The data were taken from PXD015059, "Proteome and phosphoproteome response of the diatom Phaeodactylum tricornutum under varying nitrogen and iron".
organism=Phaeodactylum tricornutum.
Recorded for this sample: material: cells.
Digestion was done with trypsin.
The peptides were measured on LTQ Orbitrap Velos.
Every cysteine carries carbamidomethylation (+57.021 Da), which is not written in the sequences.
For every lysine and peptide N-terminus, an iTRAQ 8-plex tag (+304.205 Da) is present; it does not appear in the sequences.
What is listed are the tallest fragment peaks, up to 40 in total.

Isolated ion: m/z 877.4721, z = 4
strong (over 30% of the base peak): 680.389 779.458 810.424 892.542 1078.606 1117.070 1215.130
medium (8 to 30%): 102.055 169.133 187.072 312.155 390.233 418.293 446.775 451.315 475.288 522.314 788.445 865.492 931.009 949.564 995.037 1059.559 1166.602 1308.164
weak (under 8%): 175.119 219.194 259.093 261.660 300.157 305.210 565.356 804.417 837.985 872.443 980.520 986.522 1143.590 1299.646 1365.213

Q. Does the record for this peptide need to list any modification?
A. Yes, the peptide has deamidation on N3.

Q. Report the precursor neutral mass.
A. First m/z − 1.00728, then × 4: 3505.859 Da.

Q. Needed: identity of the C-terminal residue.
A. R = arginine.

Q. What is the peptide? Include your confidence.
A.
1. IFN[+0.9840]VIGEPVDEQGEVKYDETLPIHR - 99%

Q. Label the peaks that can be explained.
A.
  102.055 E immonium
  175.119 y1
  187.072 internal GE
  261.660 y4^2+
  300.157 internal IGE
  305.210 whole tag
  312.155 internal PVD
  418.293 b1
  522.314 y4
  680.389 b3
  779.458 b4
  788.445 y10^2+
  810.424 y18^3+
  837.985 y11^2+
  865.492 y7
  872.443 y20^3+
  892.542 b5
  931.009 y13^2+
  949.564 b6
  980.520 y8
  986.522 y14-NH3^2+
  995.037 y14^2+
  1059.559 y15^2+
  1078.606 b7
  1117.070 y16^2+
  1166.602 y17^2+
  1215.130 y18^2+
  1299.646 y20-NH3^2+
  1308.164 y20^2+